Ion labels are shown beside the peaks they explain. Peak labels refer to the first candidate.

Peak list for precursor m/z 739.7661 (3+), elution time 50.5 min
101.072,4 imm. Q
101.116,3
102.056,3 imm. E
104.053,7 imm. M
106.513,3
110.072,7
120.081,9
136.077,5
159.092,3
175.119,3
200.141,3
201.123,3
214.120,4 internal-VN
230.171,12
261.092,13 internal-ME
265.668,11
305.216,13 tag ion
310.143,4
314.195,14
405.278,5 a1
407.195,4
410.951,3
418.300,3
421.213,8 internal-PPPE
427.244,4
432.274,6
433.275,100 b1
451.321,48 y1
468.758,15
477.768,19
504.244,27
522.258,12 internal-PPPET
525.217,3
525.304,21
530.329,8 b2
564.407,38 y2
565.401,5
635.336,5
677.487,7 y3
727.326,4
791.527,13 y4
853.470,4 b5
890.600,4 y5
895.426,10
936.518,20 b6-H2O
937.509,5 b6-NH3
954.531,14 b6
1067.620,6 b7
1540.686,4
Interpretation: [+304.2071]-QPPPETIMEVNLLK[+304.2071] (0.99)
PTMs: a TMTpro tag on the N-terminus and a TMTpro tag on K14; Monoisotopic mass: 2216.2736 Da; Precursor error: +1.3 ppm; Intensity explained: 61%; Bonds covered: 10 of 13; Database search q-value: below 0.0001; Protein match: Disks large homolog 3 (Dlg3, P70175); Protein's organism: Mus musculus; Order taken from the database: P3-E5, M8-E9

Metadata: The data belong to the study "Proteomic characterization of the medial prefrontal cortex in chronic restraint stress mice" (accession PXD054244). Species: Mus musculus. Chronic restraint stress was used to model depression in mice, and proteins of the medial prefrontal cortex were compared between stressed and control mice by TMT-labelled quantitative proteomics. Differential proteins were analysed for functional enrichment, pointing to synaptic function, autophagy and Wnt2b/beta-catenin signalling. Peptides were produced with trypsin as the protease. Analysis was carried out on Orbitrap Fusion Lumos.